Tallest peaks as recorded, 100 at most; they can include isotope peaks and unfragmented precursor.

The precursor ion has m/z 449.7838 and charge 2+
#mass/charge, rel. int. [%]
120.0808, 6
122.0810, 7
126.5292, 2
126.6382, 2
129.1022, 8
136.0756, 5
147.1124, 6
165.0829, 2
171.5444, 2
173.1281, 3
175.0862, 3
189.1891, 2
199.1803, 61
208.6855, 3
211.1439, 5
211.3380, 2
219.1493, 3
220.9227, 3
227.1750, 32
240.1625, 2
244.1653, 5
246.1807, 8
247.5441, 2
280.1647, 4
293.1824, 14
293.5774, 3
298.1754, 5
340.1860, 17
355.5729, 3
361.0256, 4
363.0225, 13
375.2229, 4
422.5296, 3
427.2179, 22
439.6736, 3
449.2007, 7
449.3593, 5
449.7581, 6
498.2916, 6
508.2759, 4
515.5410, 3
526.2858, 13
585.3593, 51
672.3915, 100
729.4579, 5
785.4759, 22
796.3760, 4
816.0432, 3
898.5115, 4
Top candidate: LLSPLEVK
How sure: very strong
Mods: none
Chemical formula: C42H75N9O12
Precursor error: -0.5 ppm
Backbone bonds with an ion: 6 of 7
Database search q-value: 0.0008
Measured neutral mass: 897.553 Da
Stretches of unproven order: P4-L5
Peak annotations: 129.1022: y(1)-H2O; 147.1124: y(1); 199.1803: a(2); 211.1439: int PL; 227.1750: b(2); 246.1807: y(2); 280.1647: int LSP-H2O; 293.1824: y(5)++; 298.1754: int LSP; 340.1860: int PLE; 375.2229: y(3); 427.2179: int SPLE; 585.3593: y(5); 672.3915: y(6); 785.4759: y(7)

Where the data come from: The sample material stems from Arabidopsis thaliana. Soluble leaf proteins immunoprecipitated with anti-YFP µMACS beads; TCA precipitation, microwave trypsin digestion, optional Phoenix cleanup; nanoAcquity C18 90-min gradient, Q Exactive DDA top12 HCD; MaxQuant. Sample conditions: strain: Col-0; extract: anti-YFP co-immunoprecipitate. Cleavage enzyme: trypsin. These spectra were measured on Q Exactive. The peak lists were processed by MaxQuant, which moves fragments of known charge to their 1+ m/z.